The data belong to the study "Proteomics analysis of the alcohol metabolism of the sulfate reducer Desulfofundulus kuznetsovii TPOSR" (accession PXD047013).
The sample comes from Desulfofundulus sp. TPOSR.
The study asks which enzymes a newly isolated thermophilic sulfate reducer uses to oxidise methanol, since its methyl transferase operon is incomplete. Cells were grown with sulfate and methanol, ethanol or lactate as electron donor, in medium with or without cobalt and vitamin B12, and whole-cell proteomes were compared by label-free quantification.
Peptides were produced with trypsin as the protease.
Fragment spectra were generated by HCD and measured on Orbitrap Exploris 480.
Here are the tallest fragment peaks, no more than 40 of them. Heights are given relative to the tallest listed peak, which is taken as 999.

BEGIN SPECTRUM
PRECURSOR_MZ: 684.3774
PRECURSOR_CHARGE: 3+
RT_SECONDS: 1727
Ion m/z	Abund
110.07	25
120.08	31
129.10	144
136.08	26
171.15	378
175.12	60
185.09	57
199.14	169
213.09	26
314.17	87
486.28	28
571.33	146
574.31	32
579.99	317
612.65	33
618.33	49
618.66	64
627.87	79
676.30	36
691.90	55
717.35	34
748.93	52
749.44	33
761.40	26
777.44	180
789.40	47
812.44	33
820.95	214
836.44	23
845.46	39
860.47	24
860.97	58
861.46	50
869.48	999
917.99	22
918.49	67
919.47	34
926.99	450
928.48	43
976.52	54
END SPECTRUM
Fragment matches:
175.12,y1
486.28,y8^2+
571.33,y10^2+
627.87,y11^2+
691.90,y12^2+
748.93,y13^2+
777.44,y14^2+
820.95,y15^2+
869.48,y16^2+
579.99,y16^3+
926.99,y17^2+
618.33,y17^3+
976.52,y18^2+
199.14,b2
314.17,b3
812.44,y15-NH3^2+
860.47,y16-H2O^2+
860.97,y16-NH3^2+
917.99,y17-H2O^2+
918.49,y17-NH3^2+
171.15,a2
185.09,int(PS)
213.09,int(DP)
618.66,y17^3+ iso1
Sequence: VVDPSGNQLGIMPVREALR
Confidence: 0.99
Not ruled out: none
Modified residues: none
Elemental formula: C88H151N27O27S
Matched intensity: 85%
Bond coverage: 11 of 18
Protein: Translation initiation factor IF-3 (infC, A0A1M6F777)
Position in protein: 32-50
Observed mass: 2050.110 Da
Residues the ladder does not order: G10-I11, M12-L18